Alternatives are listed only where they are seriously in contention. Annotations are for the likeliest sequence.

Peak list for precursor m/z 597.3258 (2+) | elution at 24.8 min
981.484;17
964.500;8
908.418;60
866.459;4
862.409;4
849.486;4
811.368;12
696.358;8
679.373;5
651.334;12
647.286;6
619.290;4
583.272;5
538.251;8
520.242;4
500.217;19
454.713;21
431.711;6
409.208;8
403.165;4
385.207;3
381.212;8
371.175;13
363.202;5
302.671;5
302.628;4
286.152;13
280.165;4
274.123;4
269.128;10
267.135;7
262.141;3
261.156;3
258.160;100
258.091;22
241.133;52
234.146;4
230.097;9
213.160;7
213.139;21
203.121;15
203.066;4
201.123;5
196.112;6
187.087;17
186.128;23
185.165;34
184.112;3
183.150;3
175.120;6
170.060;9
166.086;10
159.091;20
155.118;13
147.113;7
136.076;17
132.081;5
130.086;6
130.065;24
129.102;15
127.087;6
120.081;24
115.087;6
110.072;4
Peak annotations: 147.113 -> y1, 234.146 -> y2, 381.212 -> y3, 583.272 -> y5, 696.358 -> y6, 866.459 -> y8, 981.484 -> y9, 213.160 -> b2, 385.207 -> b4, 129.102 -> y1-H2O, 130.086 -> y1-NH3, 363.202 -> y3-H2O, 185.165 -> a2, 120.081 -> F immonium
Candidate: VIDGILSDFSK - secure
Formula: C54H88N12O18
Calculated mass: 1192.6340 Da
Mass error: +2.6 ppm
Share of listed intensity explained: 18%
Bonds covered: 8 of 10
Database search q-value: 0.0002
Measured neutral mass: 1192.637 Da

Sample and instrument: The analysed material came from Brachypodium distachyon. Co-IP eluates run briefly on 12.5% SDS-PAGE, excised as single band, reduced, alkylated, in-gel trypsin digested; nanoLC on C18 PepMap 25 cm, 30 min gradient; Q Exactive HF-X top-15 DDA with HCD. enzyme=trypsin. Fragmentation technique: HCD.